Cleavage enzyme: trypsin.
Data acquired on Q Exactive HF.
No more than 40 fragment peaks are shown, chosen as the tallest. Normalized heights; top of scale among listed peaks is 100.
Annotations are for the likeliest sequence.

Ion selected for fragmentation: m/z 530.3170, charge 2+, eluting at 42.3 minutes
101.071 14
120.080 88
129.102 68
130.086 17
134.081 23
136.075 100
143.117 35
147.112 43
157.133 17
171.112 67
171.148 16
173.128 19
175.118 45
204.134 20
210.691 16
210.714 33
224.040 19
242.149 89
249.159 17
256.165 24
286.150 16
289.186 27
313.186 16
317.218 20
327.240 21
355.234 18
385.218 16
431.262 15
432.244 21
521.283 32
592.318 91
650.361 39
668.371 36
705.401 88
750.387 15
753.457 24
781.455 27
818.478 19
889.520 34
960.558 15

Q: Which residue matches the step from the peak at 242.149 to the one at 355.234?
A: Delta = 113.085; match: leucine or isoleucine (L/I) (residue mass 113.084).

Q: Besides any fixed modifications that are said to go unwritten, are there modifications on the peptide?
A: No reportable modification.

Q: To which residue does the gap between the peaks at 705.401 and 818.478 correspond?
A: The step is 113.077; leucine or isoleucine (L/I) has residue mass 113.084 and matches it.

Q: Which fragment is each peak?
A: 101.071 Q immonium, 120.080 F immonium, 143.117 a2, 171.112 b2, 175.118 y1, 242.149 b3, 256.165 int(AAL), 286.150 y2-NH3, 327.240 a4, 355.234 b4, 521.283 y4, 592.318 y5, 705.401 y6, 818.478 y7, 889.520 y8, 960.558 y9

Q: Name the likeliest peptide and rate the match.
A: VAALIAFAQR
Est. probability: 99%